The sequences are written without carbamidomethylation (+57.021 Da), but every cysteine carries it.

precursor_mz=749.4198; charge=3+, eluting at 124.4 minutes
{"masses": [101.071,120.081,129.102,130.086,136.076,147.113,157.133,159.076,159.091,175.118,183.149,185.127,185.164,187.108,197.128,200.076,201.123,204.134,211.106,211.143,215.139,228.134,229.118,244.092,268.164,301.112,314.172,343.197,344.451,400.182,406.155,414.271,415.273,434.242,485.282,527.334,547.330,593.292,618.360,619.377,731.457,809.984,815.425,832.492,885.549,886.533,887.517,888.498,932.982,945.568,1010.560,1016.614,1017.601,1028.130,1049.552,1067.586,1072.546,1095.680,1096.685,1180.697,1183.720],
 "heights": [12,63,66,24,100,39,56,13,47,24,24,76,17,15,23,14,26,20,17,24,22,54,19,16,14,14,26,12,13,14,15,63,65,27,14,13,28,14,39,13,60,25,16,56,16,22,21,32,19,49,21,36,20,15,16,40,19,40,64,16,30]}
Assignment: INEGVDPTKLYALTLAIGMVK (confidence 99%)
PTMs: none
Chemical formula: C102H172N24O30S
Mass error: -0.7 ppm
Residues the ladder does not order: I1-N2, E3-D6, P7-L10, G18-V20
Ion assignments: {"147.113": "y1", "434.242": "y4", "547.330": "y5", "618.360": "y6", "731.457": "y7", "832.492": "y8", "945.568": "y9", "1016.614": "y10", "809.984": "y15^2", "228.134": "b2", "1067.586": "b10", "129.102": "y1-18", "130.086": "y1-17", "211.106": "b2-17", "1049.552": "b10-18", "301.112": "int NEG", "400.182": "int NEGV", "136.076": "Imm-Y"}

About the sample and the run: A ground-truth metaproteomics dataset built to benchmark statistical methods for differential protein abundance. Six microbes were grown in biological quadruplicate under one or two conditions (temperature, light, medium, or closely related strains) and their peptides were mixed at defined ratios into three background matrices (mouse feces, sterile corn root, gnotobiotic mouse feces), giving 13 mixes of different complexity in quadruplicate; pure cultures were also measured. Digestion of the proteins employed trypsin. These are HCD spectra acquired on Orbitrap Exploris 480.